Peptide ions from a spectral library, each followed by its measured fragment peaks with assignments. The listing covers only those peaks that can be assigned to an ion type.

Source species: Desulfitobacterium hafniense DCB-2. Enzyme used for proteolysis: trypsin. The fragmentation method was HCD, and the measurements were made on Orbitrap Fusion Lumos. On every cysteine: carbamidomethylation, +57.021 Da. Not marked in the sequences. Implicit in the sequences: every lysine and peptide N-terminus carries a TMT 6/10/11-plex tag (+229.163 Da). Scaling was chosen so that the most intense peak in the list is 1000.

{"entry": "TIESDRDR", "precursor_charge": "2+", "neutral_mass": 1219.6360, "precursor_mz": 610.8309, "peak_list": [[112.088, 55, "immonium R-NH3"], [175.120, 1000, "y1"], [230.172, 347, "tag ion"], [272.137, 132, "y2-H2O"], [273.121, 131, "y2-NH3"], [290.148, 98, "y2"], [331.221, 297, "b1"], [416.309, 92, "a2"], [428.239, 138, "y3-H2O"], [573.351, 211, "b3"], [601.826, 483, "precursor-H2O(2+)"], [775.412, 246, "b5"], [931.517, 100, "b6"], [1046.538, 311, "b7"]]}
ID confidence: strong

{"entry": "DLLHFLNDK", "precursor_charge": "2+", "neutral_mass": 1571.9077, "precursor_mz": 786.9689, "peak_list": [[110.072, 270, "immonium H"], [120.082, 57, "immonium F"], [230.172, 752, "tag ion"], [257.141, 114, "HF-CO internal"], [285.137, 140, "HF internal"], [345.201, 866, "b1"], [376.280, 727, "y1"], [398.223, 133, "LHF internal"], [430.291, 476, "a2"], [458.286, 1000, "b2"], [491.308, 204, "y2"], [543.376, 246, "a3"], [571.371, 999, "b3"], [605.352, 356, "y3"], [680.436, 302, "a4"], [708.431, 782, "b4"], [718.436, 541, "y4"], [777.963, 69, "precursor-H2O(2+)"], [827.505, 83, "a5"], [855.500, 361, "b5"], [865.505, 645, "y5"], [968.583, 207, "b6"], [1002.565, 574, "y6"], [1082.630, 159, "b7"], [1115.651, 161, "y7"], [1197.658, 294, "b8"], [1228.740, 126, "y8"]]}
ID confidence: very strong

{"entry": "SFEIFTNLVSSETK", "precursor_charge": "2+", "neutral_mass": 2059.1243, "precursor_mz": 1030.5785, "peak_list": [[120.082, 43, "immonium F"], [216.099, 36, "TN internal"], [230.172, 752, "tag ion"], [277.120, 43, "FE internal"], [289.209, 99, "a1"], [317.205, 296, "b1"], [329.184, 43, "TNL internal"], [363.169, 29, "FTN internal"], [376.279, 266, "y1"], [436.279, 150, "a2"], [446.264, 28, "b2-H2O"], [464.274, 219, "b2"], [476.254, 36, "IFTN internal"], [477.327, 312, "y2"], [565.323, 251, "a3"], [588.361, 33, "y3-H2O"], [593.318, 1000, "b3"], [606.371, 84, "y3"], [678.408, 145, "a4"], [693.404, 159, "y4"], [706.403, 431, "b4"], [762.426, 38, "y5-H2O"], [780.436, 375, "y5"], [825.479, 70, "a5"], [853.472, 275, "b5"], [879.505, 168, "y6"], [926.526, 37, "a6"], [936.511, 57, "b6-H2O"], [937.514, 62, "b6-H2O+i"], [954.521, 132, "b6"], [955.524, 147, "b6+i"], [992.591, 77, "y7"], [1022.073, 55, "precursor-NH3(2+)"], [1022.565, 76, "precursor-NH3(2+)+i"], [1040.569, 42, "a7"], [1041.572, 46, "a7+i"], [1050.555, 78, "b7-H2O"], [1068.565, 238, "b7"], [1069.567, 288, "b7+i"], [1106.634, 72, "y8"], [1107.637, 89, "y8+i"], [1153.655, 38, "a8"], [1154.658, 52, "a8+i"], [1181.650, 140, "b8"], [1207.682, 84, "y9"], [1208.685, 123, "y9+i"], [1280.718, 61, "b9"], [1354.751, 80, "y10"], [1467.835, 29, "y11"], [1468.838, 50, "y11+i"]]}
ID confidence: very strong

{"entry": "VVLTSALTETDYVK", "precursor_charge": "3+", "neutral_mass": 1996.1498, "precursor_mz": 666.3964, "peak_list": [[136.077, 235, "immonium Y"], [197.130, 90, "LT-H2O internal"], [203.104, 120, "TE-CO internal"], [213.089, 94, "TE-H2O internal"], [215.141, 105, "LT internal"], [230.172, 365, "tag ion"], [231.099, 154, "TE internal"], [301.246, 81, "a1"], [329.241, 221, "b1"], [376.279, 1000, "y1"], [428.311, 411, "b2"], [475.348, 704, "y2"], [541.396, 361, "b3"], [624.434, 119, "b4-H2O"], [638.413, 521, "y3"], [642.445, 323, "b4"], [711.466, 515, "b5-H2O"], [729.477, 545, "b5"], [753.441, 302, "y4"], [772.520, 100, "a6"], [782.504, 358, "b6-H2O"], [800.515, 812, "b6"], [854.490, 271, "y5"], [913.600, 276, "b7"], [965.522, 55, "y6-H2O"], [983.532, 100, "y6"], [996.638, 79, "b8-H2O"], [1014.648, 55, "b8"], [1084.582, 73, "y7"]]}
ID confidence: very strong

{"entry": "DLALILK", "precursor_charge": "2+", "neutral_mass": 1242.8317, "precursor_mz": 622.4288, "peak_list": [[185.130, 65, "LA internal"], [227.177, 24, "LI internal"], [230.172, 595, "tag ion"], [298.215, 86, "LAL internal"], [345.200, 836, "b1"], [376.279, 550, "y1"], [411.300, 35, "LALI internal"], [430.290, 207, "a2"], [458.286, 440, "b2"], [489.364, 603, "y2"], [501.328, 111, "a3"], [529.323, 933, "b3"], [602.449, 307, "y3"], [613.424, 27, "precursor-H2O(2+)"], [614.413, 121, "a4"], [642.408, 1000, "b4"], [715.534, 268, "y4"], [727.499, 80, "a5"], [755.493, 528, "b5"], [786.572, 289, "y5"], [840.586, 42, "a6"], [868.578, 214, "b6"], [899.656, 258, "y6"]]}
ID confidence: very strong

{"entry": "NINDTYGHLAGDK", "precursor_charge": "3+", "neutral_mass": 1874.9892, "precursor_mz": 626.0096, "peak_list": [[110.072, 1000, "immonium H"], [136.077, 344, "immonium Y"], [230.172, 710, "tag ion"], [344.216, 99, "b1"], [376.280, 511, "y1"], [429.307, 76, "a2"], [457.302, 111, "b2"], [548.330, 256, "y3"], [571.346, 70, "b3"], [619.367, 578, "y4"], [686.373, 314, "b4"], [732.452, 215, "y5"], [769.410, 88, "b5-H2O"], [787.423, 175, "b5"], [922.492, 77, "a6"], [950.489, 171, "b6"], [1007.508, 662, "b7"]]}
ID confidence: very strong